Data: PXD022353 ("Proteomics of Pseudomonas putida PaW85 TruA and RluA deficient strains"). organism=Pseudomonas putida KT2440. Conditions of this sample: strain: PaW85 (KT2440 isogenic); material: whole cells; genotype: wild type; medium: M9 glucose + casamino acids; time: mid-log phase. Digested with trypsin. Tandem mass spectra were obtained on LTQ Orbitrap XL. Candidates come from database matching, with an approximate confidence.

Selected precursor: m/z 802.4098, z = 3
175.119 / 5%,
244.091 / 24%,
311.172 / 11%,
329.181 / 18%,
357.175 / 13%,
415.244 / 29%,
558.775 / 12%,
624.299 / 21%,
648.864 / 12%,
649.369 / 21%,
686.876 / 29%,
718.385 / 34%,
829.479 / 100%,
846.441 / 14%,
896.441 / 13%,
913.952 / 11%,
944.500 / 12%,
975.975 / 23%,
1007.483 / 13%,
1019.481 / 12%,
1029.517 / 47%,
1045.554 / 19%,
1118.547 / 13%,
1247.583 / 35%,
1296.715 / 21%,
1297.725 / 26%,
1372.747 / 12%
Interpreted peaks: 415.244 -> y9++ | 624.299 -> b10++ | 829.479 -> y9 | 944.500 -> y10 | 1019.481 -> b8 | 1045.554 -> y11 | 1118.547 -> b9 | 1247.583 -> b10
Interpretation: MPGYRLDWVEITDPGVLATSGK - 90%
PTMs: none; Formula: C108H169N27O33S; Theoretical neutral mass: 2404.2097 Da; Precursor error: -0.9 ppm; Matched intensity: 40%; Backbone bonds with an ion: 6 of 21; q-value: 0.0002; Source protein: Gamma-glutamylcyclotransferase AIG2-like domain-containing protein (PP_5724, A0A140FWS9); Location: 38-59; Protein's organism: Pseudomonas putida; Neutral mass: 2404.208 Da; Order not fixed by the main ion series: M1-W8, P14-K22